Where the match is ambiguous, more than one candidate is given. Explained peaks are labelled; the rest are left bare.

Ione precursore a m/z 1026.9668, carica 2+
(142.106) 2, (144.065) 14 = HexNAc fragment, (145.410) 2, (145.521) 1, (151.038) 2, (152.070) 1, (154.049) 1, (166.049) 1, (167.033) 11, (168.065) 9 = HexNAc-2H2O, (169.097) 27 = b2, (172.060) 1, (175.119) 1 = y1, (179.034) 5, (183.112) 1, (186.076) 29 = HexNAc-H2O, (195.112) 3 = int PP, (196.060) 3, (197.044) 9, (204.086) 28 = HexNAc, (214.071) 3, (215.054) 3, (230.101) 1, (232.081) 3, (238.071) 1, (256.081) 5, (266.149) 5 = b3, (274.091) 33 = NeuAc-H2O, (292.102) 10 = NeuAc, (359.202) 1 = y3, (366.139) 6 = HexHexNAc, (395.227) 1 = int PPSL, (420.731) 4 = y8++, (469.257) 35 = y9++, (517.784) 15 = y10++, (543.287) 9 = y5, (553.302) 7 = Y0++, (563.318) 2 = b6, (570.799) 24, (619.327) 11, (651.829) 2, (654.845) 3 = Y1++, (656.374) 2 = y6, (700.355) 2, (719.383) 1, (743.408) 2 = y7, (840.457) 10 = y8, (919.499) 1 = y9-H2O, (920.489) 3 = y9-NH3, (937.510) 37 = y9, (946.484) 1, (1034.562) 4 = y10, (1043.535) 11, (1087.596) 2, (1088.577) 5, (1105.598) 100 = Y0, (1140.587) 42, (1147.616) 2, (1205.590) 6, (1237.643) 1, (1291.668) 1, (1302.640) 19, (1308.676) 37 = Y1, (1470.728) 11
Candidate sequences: {"APPPSLPSPSR, carrying O-linked sugar of composition HexNAc1Hex1NeuAc2 (+947.323 Da) at an undetermined site": "90%"}

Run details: Source organism: Homo sapiens. Protein cleavage by trypsin. Instrument: Q Exactive, HCD.